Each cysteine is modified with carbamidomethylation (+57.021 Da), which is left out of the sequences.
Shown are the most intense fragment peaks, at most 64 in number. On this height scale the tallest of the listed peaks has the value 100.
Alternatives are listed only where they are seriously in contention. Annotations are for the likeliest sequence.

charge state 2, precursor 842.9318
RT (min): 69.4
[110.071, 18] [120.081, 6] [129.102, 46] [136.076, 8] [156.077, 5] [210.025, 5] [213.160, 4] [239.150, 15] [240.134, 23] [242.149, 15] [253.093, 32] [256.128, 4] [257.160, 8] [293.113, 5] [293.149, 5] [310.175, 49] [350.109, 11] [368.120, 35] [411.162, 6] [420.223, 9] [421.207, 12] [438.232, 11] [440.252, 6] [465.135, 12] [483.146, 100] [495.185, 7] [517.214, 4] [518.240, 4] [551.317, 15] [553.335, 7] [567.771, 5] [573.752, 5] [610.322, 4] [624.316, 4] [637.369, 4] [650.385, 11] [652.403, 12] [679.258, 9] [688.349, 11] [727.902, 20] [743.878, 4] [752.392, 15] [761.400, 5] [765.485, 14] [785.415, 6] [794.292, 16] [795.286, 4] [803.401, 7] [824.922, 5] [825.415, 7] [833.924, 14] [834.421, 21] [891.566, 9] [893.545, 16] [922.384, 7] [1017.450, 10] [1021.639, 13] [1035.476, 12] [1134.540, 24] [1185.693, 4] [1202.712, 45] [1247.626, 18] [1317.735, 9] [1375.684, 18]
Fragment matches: y2 310.175, y3 438.232, y4 551.317, y5 650.385, y7 891.566, y9^2 553.335, y10 1202.712, y11 1317.735, y12^2 727.902, y13^2 785.415, b3 368.120, b4 483.146, b7 794.292, b8 922.384, b9 1035.476, b9^2 518.240, b10 1134.540, b10^2 567.771, b11 1247.626, b11^2 624.316, b12 1375.684, b12^2 688.349, b13^2 752.392, y2-NH3 293.149, y3-H2O 420.223, y3-NH3 421.207, y10-NH3 1185.693, b3-H2O 350.109, b4-H2O 465.135, b13-NH3^2 743.878, p-H2O^2 833.924, p-NH3^2 834.421, int. IV 213.160, int. LQ 242.149, int. DH 253.093, int. QK 257.160, int. PVDK 440.252, int. PVDKIV 652.403, imm H 110.071, imm Y 136.076
Plausible peptides: {"DDHDPVDKIVLQKY": 0.99}
Modified residues: none
Chemical formula: C75H117N19O25
Monoisotopic mass: 1683.8468 Da
Explained intensity: 74%
Bond coverage: 12 of 13
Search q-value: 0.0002
Protein match: Heterogeneous nuclear ribonucleoproteins A2/B1 (HNRNPA2B1, P22626)
Species: Homo sapiens
Residues the ladder does not order: V6-D7

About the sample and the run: Sampled organism(s): Homo sapiens. Sample conditions: material: prefrontal cortex, sarkosyl-insoluble filament extract; clinical group: FTLD-TDP type C; extract: sarkosyl-insoluble, chymotrypsin digest; fraction: 1. Proteins were subjected to digestion with chymotrypsin. Spectra from Q Exactive Plus, fragmentation method HCD.